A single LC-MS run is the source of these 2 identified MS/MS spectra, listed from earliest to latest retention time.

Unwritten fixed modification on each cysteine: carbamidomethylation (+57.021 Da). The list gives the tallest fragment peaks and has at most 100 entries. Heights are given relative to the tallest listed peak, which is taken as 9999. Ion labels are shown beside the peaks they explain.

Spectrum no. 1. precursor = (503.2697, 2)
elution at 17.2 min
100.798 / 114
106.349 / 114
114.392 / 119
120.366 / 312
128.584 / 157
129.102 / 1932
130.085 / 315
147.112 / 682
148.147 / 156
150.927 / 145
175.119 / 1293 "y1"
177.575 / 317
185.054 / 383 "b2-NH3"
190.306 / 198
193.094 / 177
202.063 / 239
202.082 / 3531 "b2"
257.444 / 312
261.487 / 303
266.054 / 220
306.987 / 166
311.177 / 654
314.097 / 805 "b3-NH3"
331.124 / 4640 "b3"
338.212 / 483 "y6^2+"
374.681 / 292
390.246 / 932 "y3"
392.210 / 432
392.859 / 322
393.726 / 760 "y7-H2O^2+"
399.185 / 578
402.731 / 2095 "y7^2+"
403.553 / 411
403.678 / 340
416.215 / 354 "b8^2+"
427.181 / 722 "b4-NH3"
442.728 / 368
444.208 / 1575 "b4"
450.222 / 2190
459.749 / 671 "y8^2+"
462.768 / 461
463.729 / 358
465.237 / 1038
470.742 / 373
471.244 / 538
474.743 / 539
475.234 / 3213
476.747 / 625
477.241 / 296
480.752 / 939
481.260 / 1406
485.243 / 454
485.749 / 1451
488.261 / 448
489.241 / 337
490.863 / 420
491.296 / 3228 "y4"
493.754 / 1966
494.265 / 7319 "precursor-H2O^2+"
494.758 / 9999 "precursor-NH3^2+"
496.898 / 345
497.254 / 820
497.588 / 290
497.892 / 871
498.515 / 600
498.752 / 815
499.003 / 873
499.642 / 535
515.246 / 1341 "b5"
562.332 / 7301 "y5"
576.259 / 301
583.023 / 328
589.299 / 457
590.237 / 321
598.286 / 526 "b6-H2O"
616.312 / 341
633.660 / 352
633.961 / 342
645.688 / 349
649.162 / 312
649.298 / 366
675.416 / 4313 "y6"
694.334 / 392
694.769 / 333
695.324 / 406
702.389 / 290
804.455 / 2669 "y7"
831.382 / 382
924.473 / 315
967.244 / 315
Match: SNELATSKR
Match probability: 0.99
PTMs: none | Formula: C40H72N14O16 | Mass error: -0.2 ppm | Matched intensity: 59% | Bond coverage: 7 of 8

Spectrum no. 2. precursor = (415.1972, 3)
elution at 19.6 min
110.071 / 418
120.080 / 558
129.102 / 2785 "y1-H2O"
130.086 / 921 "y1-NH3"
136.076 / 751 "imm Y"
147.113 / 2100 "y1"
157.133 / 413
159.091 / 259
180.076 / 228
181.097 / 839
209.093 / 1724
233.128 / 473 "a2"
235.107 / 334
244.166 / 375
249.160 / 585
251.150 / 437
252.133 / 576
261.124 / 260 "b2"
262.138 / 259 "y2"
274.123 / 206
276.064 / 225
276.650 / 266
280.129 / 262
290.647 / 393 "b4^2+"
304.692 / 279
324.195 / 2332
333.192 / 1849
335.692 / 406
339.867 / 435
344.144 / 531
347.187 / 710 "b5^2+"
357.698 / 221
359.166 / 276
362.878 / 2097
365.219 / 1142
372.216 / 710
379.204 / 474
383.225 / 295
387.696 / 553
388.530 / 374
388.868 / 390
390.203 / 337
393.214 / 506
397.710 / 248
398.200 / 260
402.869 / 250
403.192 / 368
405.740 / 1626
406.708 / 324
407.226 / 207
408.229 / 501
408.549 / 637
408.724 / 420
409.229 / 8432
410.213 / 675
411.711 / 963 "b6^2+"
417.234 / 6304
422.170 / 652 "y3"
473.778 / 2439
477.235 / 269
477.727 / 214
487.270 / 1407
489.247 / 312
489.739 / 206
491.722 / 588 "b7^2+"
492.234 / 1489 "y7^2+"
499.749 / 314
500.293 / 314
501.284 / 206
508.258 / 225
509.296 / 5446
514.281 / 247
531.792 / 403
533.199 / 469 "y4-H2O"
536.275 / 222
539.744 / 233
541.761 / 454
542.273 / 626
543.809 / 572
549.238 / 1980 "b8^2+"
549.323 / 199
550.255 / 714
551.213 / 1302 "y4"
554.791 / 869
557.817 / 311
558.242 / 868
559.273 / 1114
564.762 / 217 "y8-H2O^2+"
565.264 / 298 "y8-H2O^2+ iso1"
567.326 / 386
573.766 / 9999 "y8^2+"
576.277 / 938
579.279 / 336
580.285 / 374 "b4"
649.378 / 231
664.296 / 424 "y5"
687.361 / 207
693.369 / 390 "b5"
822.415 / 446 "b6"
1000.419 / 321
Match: PYRYIECDK
Match probability: 0.99
PTMs: only the fixed ones | Formula: C55H82N14O17S | Mass error: -0.4 ppm | Matched intensity: 31% | Bond coverage: 7 of 8

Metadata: Experimental condition: run type: standard. Note that fragmentation was by HCD. These are synthetic peptides, not a digest.